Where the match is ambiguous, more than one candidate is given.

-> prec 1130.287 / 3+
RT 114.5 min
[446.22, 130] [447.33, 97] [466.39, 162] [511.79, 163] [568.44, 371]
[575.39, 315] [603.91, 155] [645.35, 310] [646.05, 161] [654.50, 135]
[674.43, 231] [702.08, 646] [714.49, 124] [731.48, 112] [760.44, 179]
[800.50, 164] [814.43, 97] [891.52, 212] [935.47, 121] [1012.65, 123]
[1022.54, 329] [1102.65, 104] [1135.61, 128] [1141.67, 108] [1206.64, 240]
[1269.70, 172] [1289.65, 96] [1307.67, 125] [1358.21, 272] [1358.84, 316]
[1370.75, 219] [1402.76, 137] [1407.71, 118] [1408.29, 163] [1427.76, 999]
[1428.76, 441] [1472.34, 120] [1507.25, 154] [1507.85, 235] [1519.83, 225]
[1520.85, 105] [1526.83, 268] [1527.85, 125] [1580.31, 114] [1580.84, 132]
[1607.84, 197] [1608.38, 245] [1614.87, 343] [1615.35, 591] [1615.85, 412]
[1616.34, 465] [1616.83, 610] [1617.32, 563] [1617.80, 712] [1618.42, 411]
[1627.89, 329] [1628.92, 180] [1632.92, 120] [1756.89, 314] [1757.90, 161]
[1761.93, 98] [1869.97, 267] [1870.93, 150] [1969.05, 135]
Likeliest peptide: [+304.2071]-AAQVGC[+57.0215]MLATLVIETVGTQEYELK[+304.2071]R
Conf.: 0.99
Calculated mass: 3387.8391 Da
Cleavages seen: 20 of 24
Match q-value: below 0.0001
Source protein: Putative Adenosine kinase (KY5_2143c, A0A291Q602)
Species: Streptomyces formicae
Fragment assignments: y9+ 1427.76, y9+ isotope 1428.76, b8++ 568.44, b13-H2O+ 1614.87, b7+ 1022.54, y11+ 1627.89, b3+ 575.39, y12+ 1756.89, y21++ 1358.21, y10+ 1526.83, y13+ 1869.97, b9+ 1206.64, b4+ 674.43, b12+ 1519.83, y8+ 1370.75, b6+ 891.52, b24++ 1607.84, y11+ isotope 1628.92, b12++ 760.44, y7+ 1269.70, b7++ 511.79, y12+ isotope 1757.90, b9++ 603.91, y24++ 1507.25, y13+ isotope 1870.93, b11-H2O+ 1402.76, y14+ 1969.05, b10++ 654.50, b6++ 446.22, b8+ 1135.61, b10+ 1307.67, y10+ isotope 1527.85, y9++ or b5-NH3+ 714.49, y5+ 1012.65, y13++ 935.47, b13+ 1632.92, y22++ 1407.71, b5+ 731.48, y6+ 1141.67, b12+ isotope 1520.85, b14+ 1761.93, y11++ 814.43, b10-H2O+ 1289.65

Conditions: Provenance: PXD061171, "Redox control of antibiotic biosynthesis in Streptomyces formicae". Source species: Streptomyces formicae. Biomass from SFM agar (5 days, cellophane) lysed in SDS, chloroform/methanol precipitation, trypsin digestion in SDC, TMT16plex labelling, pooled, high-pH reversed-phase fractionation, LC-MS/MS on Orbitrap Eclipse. Recorded for this sample: material: whole-cell biomass; medium: SFM agar; time: 5 days growth. Protein digestion was performed with trypsin. Precursors were fragmented using CID; instrument: Orbitrap Eclipse. Low-resolution MS/MS; allow 0.5 m/z on fragment masses.